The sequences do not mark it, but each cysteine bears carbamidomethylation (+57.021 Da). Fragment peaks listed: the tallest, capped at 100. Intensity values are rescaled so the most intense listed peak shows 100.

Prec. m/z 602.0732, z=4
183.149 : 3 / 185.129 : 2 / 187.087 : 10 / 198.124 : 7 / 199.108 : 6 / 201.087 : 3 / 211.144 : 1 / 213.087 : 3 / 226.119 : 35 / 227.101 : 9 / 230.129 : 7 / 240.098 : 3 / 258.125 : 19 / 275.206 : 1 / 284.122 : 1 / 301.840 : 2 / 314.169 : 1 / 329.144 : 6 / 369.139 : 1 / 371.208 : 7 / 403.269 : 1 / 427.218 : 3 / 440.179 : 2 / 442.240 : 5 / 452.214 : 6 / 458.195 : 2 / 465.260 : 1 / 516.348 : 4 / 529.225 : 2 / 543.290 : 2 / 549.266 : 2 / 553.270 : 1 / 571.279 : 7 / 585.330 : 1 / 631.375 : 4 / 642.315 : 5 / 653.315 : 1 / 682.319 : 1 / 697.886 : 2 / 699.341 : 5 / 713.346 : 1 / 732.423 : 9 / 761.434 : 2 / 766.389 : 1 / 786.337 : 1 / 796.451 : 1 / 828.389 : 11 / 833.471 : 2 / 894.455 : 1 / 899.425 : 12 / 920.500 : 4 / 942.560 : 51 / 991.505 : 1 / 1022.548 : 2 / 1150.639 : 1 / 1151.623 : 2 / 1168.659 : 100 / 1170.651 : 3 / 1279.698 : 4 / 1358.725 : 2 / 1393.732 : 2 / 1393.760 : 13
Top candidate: AWIAEQEALPQPEPLTDIQKK, probability 0.99
Chemical formula: C109H173N27O34 | Calculated monoisotopic mass: 2404.2638 Da | Mass error: -0.1 ppm | Bonds covered: 15 of 20 | Protein match: Uncharacterized protein (SMACR_00075, A0A8S8ZJZ7) | Species: Sordaria macrospora | Neutral mass: 2404.264 Da
Marked peaks: int LP-CO (183.149); int IA (185.129); int PQ-CO (198.124); int PE-CO (199.108); int AE (201.087); int LP (211.144); int PQ (226.119); int PE (227.101); a_2 (230.129); b_2 (258.125); y_2 (275.206); int IAE (314.169); int AEQ (329.144); b_3 (371.208); y_3 (403.269); int PLTD (427.218); b_4 (442.240); int PQPE (452.214); y_12+++ (465.260); y_4 (516.348); a_5 (543.290); int PQPEP (549.266); b_5-H2O (553.270); b_5 (571.279); y_5 (631.375); int PEPLTD (653.315); b_6-NH3 (682.319); b_6 (699.341); y_6 (732.423); b_7 (828.389); b_8 (899.425); y_8 (942.560); y_10-H2O (1150.639); y_10-NH3 (1151.623); y_10 (1168.659); y_11-NH3 (1279.698); y_12 (1393.760)

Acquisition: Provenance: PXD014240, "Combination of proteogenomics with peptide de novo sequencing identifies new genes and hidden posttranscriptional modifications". Taxon: Sordaria macrospora. Conditions of this sample: strain: R19027 (wild type); genotype: wild type; genome: PRJNA391581; material: mycelium; time: 7 days; medium: BMM liquid medium; method: trypsin digestion, pH 8. Peptides were generated by digestion with trypsin.